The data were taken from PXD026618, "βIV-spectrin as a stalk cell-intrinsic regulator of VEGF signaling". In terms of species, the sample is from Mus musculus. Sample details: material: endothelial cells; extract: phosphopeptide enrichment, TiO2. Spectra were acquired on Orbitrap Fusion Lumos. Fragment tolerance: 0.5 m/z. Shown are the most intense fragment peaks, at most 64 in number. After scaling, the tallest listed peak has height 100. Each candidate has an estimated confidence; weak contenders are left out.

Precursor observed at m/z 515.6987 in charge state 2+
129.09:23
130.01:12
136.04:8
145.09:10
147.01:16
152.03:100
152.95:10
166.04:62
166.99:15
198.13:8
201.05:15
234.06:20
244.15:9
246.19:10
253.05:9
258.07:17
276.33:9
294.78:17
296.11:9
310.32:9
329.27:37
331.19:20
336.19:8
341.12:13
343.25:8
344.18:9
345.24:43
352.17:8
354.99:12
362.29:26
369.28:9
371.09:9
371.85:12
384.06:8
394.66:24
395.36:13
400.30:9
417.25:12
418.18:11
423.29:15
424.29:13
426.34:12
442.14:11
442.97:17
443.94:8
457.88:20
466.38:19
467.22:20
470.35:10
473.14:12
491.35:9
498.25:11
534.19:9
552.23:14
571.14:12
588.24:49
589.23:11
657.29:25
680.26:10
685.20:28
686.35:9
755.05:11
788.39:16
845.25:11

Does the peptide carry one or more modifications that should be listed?
Reportable modification: yes; phosphorylation on S4.

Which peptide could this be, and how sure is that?
SGMS[+79.9663]PEQSK, probability 99%

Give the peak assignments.
| m/z | ion |
|---|---|
| 145.09 | b2+ |
| 147.01 | y1+ |
| 234.06 | y2+ |
| 246.19 | y4++ |
| 258.07 | b3-H2O+ |
| 294.78 | y5++ |
| 329.27 | y6-H3PO4++ |
| 442.14 | b5-H3PO4+ |
| 442.97 | b4+ |
| 473.14 | y4-H2O+ |
| 571.14 | b6-H3PO4+ |
| 588.24 | y5+ |
| 589.23 | y5+ isotope |
| 657.29 | y6-H3PO4+ |
| 788.39 | y7-H3PO4+ |
| 845.25 | y8-H3PO4+ |

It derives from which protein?
Serine/arginine repetitive matrix protein 2 (Srrm2, Q8BTI8), residues 1094 to 1102.

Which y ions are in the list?
y1, y2, y4 and y5.

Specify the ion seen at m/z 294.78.
m/z 294.78 is due to y5++, that is, the last 5 residues (PEQSK), charge 2+.